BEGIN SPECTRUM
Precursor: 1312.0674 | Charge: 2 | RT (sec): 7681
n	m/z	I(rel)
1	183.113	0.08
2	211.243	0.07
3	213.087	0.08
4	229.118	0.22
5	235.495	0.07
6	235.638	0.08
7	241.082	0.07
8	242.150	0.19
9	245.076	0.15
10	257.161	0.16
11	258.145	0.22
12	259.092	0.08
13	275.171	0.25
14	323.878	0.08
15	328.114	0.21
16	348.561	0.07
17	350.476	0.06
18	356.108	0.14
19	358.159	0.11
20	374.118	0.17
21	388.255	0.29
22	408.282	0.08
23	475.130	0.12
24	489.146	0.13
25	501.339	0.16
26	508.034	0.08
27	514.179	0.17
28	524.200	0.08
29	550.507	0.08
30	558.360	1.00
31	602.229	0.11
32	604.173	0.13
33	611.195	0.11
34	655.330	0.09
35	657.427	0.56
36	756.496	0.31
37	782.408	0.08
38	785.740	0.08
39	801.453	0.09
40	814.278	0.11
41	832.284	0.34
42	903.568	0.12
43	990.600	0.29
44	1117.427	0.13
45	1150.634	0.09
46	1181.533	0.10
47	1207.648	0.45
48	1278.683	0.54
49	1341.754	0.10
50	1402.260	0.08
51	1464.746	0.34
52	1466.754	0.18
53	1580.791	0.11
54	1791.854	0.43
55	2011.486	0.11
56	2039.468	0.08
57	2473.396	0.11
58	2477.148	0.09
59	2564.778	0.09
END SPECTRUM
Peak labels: 275.171 is y2, 388.255 is y3, 501.339 is y4, 558.360 is y5, 657.427 is y6, 756.496 is y7, 903.568 is y8, 990.600 is y9, 1150.634 is y10, 1207.648 is y11, 1278.683 is y12, 1464.746 is y14, 1791.854 is y17, 229.118 is b2, 358.159 is b3, 602.229 is b5, 832.284 is b7, 257.161 is y2-H2O, 258.145 is y2-NH3, 814.278 is b7-H2O, 213.087 is DP internal, 241.082 is EE-H2O internal, 242.150 is IQ internal, 245.076 is DE internal, 259.092 is EE internal, 328.114 is DDP internal, 356.108 is DEE-H2O internal, 374.118 is DEE internal, 475.130 is EDDD internal, 489.146 is DEED internal, 514.179 is PDDGE internal
Possible sequences: {"LDEEDDDPDDGEAGC[Carbamidomethyl]SFVVGLIQK": 0.99}
Elemental formula: C109H167N27O46S; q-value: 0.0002; Measured neutral mass: 2622.120 Da

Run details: Organism: Sparus aurata. The protease used was trypsin. Instrument | Q Exactive.